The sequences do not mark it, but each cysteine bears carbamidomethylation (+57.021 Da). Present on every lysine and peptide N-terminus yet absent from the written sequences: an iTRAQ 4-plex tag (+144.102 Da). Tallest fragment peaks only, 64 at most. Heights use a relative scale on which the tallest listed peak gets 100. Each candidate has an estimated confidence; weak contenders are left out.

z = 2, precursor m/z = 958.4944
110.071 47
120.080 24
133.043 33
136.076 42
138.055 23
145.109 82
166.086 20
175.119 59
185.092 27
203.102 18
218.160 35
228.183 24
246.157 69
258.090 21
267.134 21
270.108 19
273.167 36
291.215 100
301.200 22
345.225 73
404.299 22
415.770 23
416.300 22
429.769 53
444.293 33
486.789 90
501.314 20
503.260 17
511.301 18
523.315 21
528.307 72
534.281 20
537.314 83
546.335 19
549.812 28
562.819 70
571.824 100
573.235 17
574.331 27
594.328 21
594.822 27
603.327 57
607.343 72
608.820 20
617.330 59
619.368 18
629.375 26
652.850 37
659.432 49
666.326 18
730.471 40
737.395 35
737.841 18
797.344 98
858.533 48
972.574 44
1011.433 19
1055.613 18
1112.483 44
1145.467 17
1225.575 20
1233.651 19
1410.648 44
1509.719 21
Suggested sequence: LKEAQNTCAMLTTF (99%)
Modifications: only the fixed ones
Elemental formula: C77[13C]6H138N20[15N]2O25S2
Calculated mass: 1914.9787 Da
Precursor error: -2.3 ppm
Bonds covered: 9 of 13
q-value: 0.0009
From protein: Dihydrolipoyllysine-residue succinyltransferase component of 2-oxoglutarate dehydrogenase complex, mitochondrial (Dlst, Q9D2G2)
Protein's organism: Mus musculus
Fragment ions: 120.080: imm F; 133.043: imm C(cam); 145.109: intact tag; 166.086: y1; 267.134: y2; 528.307: b7-18(2+); 537.314: b7(2+); 608.820: b8-17(2+); 617.330: b8(2+); 652.850: b9(2+); 659.432: b3; 730.471: b4; 858.533: b5; 972.574: b6; 1055.613: b7-18; 1233.651: b8

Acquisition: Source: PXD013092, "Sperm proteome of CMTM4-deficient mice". The sample was sourced from Mus musculus. Sample conditions: material: sperm; itraq mix: Cmtm4 knockout and wild type. enzyme=trypsin. Instrument: Q Exactive.